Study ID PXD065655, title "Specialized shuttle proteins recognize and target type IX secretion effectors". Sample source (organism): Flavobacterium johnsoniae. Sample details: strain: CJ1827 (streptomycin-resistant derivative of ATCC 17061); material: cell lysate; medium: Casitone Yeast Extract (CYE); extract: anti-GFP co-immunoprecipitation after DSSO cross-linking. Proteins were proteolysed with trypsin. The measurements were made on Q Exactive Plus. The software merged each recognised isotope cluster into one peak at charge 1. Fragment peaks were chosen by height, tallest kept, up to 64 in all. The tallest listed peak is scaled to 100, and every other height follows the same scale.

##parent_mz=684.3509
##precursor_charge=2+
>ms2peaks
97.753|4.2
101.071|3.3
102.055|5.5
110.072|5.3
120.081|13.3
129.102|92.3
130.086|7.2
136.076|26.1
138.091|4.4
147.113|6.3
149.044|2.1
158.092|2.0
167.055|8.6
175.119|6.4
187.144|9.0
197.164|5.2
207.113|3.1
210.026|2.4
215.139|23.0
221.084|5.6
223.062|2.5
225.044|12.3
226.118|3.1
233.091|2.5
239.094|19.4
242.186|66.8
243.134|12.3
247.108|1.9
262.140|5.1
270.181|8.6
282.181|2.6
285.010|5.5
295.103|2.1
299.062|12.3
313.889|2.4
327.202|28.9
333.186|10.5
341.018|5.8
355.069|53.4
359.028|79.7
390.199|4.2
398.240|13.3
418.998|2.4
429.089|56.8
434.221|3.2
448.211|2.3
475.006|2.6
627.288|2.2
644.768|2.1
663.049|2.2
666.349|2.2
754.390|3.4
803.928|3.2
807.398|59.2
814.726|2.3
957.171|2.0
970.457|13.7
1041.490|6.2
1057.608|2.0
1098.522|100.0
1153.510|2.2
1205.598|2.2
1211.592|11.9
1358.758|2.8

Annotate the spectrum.
129.10: a1
136.08: imm Y
158.09: y1-NH3
175.12: y1
242.19: a2
270.18: b2
327.20: b3
333.19: y3
398.24: b4
448.21: y4
807.40: y7
970.46: y8
1041.49: y9
1098.52: y10
1211.59: y11

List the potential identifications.
[Carbamidomethyl]-VIGAYPYVDASR [strong]

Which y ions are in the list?
y1, y3, y4, y7, y8, y9, y10 and y11.

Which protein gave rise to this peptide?
S9 family peptidase (BKM63_08090, A0A1J7BVX4), residues 575 to 586 (not unique: other genes encoding it, 1).